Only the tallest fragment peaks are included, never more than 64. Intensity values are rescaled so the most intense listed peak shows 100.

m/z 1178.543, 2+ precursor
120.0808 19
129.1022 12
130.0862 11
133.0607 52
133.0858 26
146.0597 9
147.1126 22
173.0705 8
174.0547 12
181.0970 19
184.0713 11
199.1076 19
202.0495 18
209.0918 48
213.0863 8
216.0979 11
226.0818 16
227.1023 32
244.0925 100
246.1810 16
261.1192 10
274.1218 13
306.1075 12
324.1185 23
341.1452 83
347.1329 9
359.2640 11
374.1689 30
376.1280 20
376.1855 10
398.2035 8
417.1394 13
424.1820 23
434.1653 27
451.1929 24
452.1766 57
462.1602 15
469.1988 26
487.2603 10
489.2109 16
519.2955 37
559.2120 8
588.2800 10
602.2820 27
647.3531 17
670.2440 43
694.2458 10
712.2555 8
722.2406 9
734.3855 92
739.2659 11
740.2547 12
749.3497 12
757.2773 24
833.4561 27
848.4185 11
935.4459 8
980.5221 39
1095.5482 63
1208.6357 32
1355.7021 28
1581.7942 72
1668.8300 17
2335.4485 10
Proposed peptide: EPDQW(diox)SPEFIDFVSQC(cam)LVK (prob. 0.90)
Molecular formula: C106H154N24O35S; Monoisotopic mass: 2355.0729 Da
Labelled peaks: 147.1126 -> y1, 246.1810 -> y2, 359.2640 -> y3, 519.2955 -> y4, 647.3531 -> y5, 734.3855 -> y6, 833.4561 -> y7, 980.5221 -> y8, 1095.5482 -> y9, 1208.6357 -> y10, 1355.7021 -> y11, 1581.7942 -> y13, 1668.8300 -> y14, 227.1023 -> b2, 129.1022 -> y1-H2O, 130.0862 -> y1-NH3, 935.4459 -> y15-NH3(2+), 209.0918 -> b2-H2O, 324.1185 -> b3-H2O, 452.1766 -> b4-H2O, 670.2440 -> b5-H2O, 757.2773 -> b6-H2O, 199.1076 -> a2, 213.0863 -> int(PD), 216.0979 -> int(SQ), 244.0925 -> int(DQ), 274.1218 -> int(C(cam)L), 306.1075 -> int(W(diox)S), 341.1452 -> int(PDQ), 347.1329 -> int(QW(diox)), 374.1689 -> int(PEF), 376.1280 -> int(SQC(cam)), 376.1855 -> int(FID), 434.1653 -> int(QW(diox)S), 462.1602 -> int(DQW(diox)), 489.2109 -> int(SQC(cam)L), 559.2120 -> int(PDQW(diox)), 602.2820 -> int(PEFID), 749.3497 -> int(PEFIDF), 120.0808 -> immonium F

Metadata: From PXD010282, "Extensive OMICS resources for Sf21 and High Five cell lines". Organisms in this study: Spodoptera frugiperda and Trichoplusia ni. Experimental condition: strain: Sf21; material: cells; extract: tryptic peptides, high pH reversed-phase prefractionated; method: MaxQuant Andromeda peak list, HCD FTMS. The digestion used trypsin. These are deconvoluted peaks, so an ion of higher charge, the precursor included, can appear at its 1+ m/z.